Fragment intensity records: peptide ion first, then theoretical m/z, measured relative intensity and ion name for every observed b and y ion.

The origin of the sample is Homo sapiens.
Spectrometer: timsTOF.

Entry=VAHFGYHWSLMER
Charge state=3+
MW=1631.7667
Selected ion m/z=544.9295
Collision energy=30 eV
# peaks
304.162/70 "y2"
308.172/30 "b3"
406.696/34 "b7^2+"
435.202/41 "y3"
455.240/18 "b4"
479.732/43 "y7^2+"
512.262/21 "b5"
548.286/31 "y4"
589.774/51 "y9^2+"
635.318/79 "y5"
663.308/59 "y10^2+"
665.313/35 "b11^2+"
675.325/46 "b6"
731.838/100 "y11^2+"
812.384/43 "b7"
821.397/35 "y6"
958.456/35 "y7"
1178.541/30 "y9"
1325.609/19 "y10"
END

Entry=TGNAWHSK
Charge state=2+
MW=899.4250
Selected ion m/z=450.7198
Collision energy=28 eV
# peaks
234.145/13 "y2"
273.119/18 "b3"
344.156/40 "b4"
371.204/100 "y3"
557.283/59 "y4"
628.320/30 "y5"
667.295/21 "b6"
742.363/48 "y6"
799.385/50 "y7"
END

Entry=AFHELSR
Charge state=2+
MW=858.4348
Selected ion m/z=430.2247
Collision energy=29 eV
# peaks
262.151/68 "y2"
356.172/39 "b3"
375.235/100 "y3"
485.214/55 "b4"
504.278/95 "y4"
641.337/94 "y5"
788.405/28 "y6"
END

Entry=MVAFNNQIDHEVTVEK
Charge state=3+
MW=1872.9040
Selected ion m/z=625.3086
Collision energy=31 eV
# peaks
302.153/55 "b3"
375.224/30 "y3"
421.224/27 "y7^2+"
476.271/25 "y4"
563.265/41 "b5"
599.309/45 "y10^2+"
656.331/51 "y11^2+"
704.383/23 "y6"
713.352/55 "y12^2+"
786.886/48 "y13^2+"
822.405/100 "y14^2+"
841.441/26 "y7"
871.939/40 "y15^2+"
END

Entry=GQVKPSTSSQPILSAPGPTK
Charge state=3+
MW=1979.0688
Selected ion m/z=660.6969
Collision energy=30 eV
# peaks
402.235/57 "y4"
436.727/56 "b9^2+"
490.792/83 "y10^2+"
499.287/53 "y5"
500.757/100 "b10^2+"
549.283/58 "b11^2+"
554.822/45 "y11^2+"
570.325/75 "y6"
657.357/42 "y7"
698.383/61 "b7"
770.441/35 "y8"
784.420/74 "y16^2+"
785.415/8 "b8"
872.447/53 "b9"
883.525/66 "y9"
980.578/53 "y10"
1000.506/41 "b10"
1195.668/16 "y12"
END

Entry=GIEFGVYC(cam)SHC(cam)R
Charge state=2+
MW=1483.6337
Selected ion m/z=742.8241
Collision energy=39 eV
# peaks
300.155/80 "b3"
335.150/100 "y2"
447.224/41 "b4"
719.271/53 "y5"
766.377/41 "b7"
882.335/100 "y6"
1038.424/37 "y8"
1185.493/35 "y9"
END

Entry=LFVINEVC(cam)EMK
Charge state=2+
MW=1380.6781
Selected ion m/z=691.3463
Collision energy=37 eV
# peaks
261.160/100 "b2"
278.153/28 "y2"
360.228/10 "b3"
407.196/38 "y3"
473.312/46 "b4"
567.227/25 "y4"
587.355/50 "b5"
666.295/46 "y5"
716.398/10 "b6"
795.338/24 "y6"
909.380/50 "y7"
1022.465/73 "y8"
1121.533/33 "y9"
END

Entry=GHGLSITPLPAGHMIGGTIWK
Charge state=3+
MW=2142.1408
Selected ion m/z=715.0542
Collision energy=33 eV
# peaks
252.109/38 "b3"
365.193/40 "b4"
452.225/38 "b5"
453.249/53 "y8^2+"
521.779/29 "y9^2+"
522.795/87 "b11^2+"
550.289/55 "y10^2+"
565.309/34 "b6"
619.836/10 "b13^2+"
634.334/63 "y12^2+"
661.367/23 "y6"
666.357/41 "b7"
685.356/33 "b14^2+"
739.403/69 "y14^2+"
763.410/24 "b8"
774.451/22 "y7"
789.927/10 "y15^2+"
849.443/47 "b18^2+"
876.494/29 "b9"
889.985/38 "y17^2+"
905.491/19 "y8"
905.985/25 "b19^2+"
975.037/100 "y19^2+"
1042.550/14 "y9"
1044.584/9 "b11"
1099.572/20 "y10"
1101.605/22 "b12"
1170.609/10 "y11"
1267.662/5 "y12"
END

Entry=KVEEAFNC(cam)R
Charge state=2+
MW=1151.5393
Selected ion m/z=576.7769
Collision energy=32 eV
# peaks
228.171/23 "b2"
335.150/40 "y2"
357.213/35 "b3"
449.193/20 "y3"
486.256/27 "b4"
596.261/21 "y4"
667.298/64 "y5"
704.361/20 "b6"
796.341/84 "y6"
818.404/18 "b7"
925.383/100 "y7"
1024.452/89 "y8"
END